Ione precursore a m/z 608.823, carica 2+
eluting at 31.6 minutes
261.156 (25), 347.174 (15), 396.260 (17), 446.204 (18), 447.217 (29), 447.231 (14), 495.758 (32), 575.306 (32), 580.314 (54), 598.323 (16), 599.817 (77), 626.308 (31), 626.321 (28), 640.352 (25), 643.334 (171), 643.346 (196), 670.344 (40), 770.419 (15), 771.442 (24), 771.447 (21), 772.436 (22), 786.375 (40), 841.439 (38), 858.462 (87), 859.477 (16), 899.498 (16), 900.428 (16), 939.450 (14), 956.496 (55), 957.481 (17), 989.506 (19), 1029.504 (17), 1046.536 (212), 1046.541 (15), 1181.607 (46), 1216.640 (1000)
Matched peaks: 261.156 is y2, 347.174 is int MSK, 396.260 is int KPVA, 446.204 is b5, 447.217 is y4, 580.314 is y11 2+, 599.817 is parent-H2O 2+, 626.308 is y6-NH3, 643.346 is y6, 770.419 is b8, 771.442 is y7, 841.439 is y8-NH3, 858.462 is y8, 939.450 is b10-NH3, 956.496 is b10, 989.506 is y9, 1029.504 is y10-NH3, 1046.536 is y10, 1216.640 is parent
Peptide: GLGMSKPVADNK 99%
Modifications: none; Monoisotopic mass: 1215.6282 Da; Matched intensity: 77%; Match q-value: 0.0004; Order not shown by the fragments: P7-V8, A9-D10, N11-K12

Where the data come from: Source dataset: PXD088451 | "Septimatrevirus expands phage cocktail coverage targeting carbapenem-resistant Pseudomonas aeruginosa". Protease used: trypsin. Data were collected on timsTOF HT.